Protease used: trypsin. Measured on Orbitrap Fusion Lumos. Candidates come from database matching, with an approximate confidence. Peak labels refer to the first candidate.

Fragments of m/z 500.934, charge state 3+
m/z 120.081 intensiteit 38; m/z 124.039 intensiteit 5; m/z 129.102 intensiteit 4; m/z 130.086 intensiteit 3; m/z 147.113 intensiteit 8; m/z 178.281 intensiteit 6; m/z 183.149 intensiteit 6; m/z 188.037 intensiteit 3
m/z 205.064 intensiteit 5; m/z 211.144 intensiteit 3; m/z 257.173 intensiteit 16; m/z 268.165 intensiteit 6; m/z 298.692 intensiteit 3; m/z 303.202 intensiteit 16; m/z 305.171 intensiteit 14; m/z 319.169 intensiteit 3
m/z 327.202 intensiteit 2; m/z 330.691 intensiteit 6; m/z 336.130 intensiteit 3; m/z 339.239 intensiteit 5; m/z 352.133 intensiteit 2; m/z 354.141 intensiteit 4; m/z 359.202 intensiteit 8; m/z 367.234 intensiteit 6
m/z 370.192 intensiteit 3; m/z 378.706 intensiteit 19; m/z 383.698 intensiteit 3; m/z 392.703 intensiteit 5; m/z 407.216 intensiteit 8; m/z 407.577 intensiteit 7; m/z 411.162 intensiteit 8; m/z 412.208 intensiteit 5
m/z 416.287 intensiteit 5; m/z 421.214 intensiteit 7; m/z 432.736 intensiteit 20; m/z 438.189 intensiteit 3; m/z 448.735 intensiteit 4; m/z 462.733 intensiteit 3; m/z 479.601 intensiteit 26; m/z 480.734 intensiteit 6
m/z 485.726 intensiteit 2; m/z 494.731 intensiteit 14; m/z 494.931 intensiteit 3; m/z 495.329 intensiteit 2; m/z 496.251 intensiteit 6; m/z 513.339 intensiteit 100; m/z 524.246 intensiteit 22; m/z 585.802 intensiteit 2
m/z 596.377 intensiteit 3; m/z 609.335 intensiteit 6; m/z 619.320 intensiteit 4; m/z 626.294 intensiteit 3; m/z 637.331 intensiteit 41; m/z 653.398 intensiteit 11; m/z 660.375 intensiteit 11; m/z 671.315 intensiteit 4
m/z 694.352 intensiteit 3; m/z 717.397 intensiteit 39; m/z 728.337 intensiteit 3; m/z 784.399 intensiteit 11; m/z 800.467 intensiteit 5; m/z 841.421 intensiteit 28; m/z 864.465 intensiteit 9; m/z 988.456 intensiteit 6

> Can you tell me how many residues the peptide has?
14 residues in total.

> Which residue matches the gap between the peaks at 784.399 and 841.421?
The residue matching the gap of 57.022 is glycine (G), residue mass 57.021.

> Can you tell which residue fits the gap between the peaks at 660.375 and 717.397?
The residue matching the gap of 57.022 is glycine (G), residue mass 57.021.

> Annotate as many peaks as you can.
147.113 [y1], 303.202 [y3], 416.287 [y4], 513.339 [y5], 257.173 [y5^2], 660.375 [y6], 330.691 [y6^2], 717.397 [y7], 359.202 [y7^2], 864.465 [y8], 432.736 [y8^2], 354.141 [b3], 411.162 [b4], 524.246 [b5], 637.331 [b6], 319.169 [b6^2], 784.399 [b7], 392.703 [b7^2], 841.421 [b8], 421.214 [b8^2], 988.456 [b9], 494.731 [b9^2], 129.102 [y1-18], 130.086 [y1-17], 596.377 [y6-64], 298.692 [y6-64^2], 653.398 [y7-64], 327.202 [y7-64^2], 800.467 [y8-64], 336.130 [b3-18], 619.320 [b6-18], 383.698 [b7-18^2], 412.208 [b8-18^2], 485.726 [b9-18^2], 496.251 [a5], 609.335 [a6], 479.601 [precursor-64^3], 494.931 [precursor-18^3], 183.149 [int PI-28], 205.064 [int GM(ox)], 211.144 [int PI], 268.165 [int PIG], 352.133 [int FGM(ox)], 367.234 [int PIGV], 120.081 [Imm-F]

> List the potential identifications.
* SEHGLLFGM(ox)PIGVK | secure